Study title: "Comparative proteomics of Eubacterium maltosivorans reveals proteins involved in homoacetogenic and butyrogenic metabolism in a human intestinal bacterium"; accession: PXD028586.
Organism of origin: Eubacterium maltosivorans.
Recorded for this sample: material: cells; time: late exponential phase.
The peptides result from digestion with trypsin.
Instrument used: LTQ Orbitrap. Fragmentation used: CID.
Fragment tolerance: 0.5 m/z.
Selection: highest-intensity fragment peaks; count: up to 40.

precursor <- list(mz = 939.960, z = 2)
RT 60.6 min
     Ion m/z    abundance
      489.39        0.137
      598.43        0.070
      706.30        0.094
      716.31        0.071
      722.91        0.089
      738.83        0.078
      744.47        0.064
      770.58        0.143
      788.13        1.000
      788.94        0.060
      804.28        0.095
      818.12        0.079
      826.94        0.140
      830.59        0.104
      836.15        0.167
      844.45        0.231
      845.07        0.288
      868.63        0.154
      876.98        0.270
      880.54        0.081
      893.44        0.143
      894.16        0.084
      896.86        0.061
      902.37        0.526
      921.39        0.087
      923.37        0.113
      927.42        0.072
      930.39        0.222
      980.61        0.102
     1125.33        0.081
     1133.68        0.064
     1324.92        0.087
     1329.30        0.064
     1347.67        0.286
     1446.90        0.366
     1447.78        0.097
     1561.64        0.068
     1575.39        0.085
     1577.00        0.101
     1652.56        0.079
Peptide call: ILAKGDATTDM(+15.99)DVVEIDG 99%
PTMs: oxidation on M11
Calculated mass: 1877.8928 Da
Explained intensity: 53%
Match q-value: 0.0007
Observed mass: 1877.905 Da
Stretches of unproven order: A3-D6, A7-T8, T9-D10, D12-V13
Labelled peaks: 893.44 y8, 1652.56 y16, 826.94 y16++, 598.43 b6, 770.58 b8, 1133.68 b11, 1347.67 b13, 1446.90 b14, 788.13 b15++, 845.07 b16++, 902.37 b17++, 818.12 y16-H2O++, 1447.78 b14 13C